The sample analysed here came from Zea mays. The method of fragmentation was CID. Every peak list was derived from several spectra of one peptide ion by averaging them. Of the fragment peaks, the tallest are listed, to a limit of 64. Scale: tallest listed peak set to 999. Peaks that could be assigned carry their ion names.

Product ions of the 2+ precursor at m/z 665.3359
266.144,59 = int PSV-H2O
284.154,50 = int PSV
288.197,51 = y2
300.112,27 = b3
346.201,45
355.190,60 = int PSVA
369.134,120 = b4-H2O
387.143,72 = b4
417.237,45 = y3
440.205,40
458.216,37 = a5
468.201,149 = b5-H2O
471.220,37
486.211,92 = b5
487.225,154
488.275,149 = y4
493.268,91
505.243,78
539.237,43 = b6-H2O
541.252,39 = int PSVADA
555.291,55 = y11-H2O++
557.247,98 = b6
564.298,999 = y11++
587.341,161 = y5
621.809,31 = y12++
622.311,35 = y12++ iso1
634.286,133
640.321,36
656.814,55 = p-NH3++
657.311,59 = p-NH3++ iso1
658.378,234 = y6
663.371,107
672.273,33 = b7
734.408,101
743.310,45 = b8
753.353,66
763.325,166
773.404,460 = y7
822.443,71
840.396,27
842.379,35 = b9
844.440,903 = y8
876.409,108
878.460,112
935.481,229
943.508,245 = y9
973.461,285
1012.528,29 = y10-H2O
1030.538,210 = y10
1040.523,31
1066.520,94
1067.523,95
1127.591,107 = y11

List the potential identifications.
SDPSVADAVAELR
Est. probability: 99%

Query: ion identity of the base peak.
The ion y11++ gives the peak at m/z 564.298; it corresponds to the last 11 residues (PSVADAVAELR), charge 2+.

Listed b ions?
b3, b4, b5, b6, b7, b8 and b9.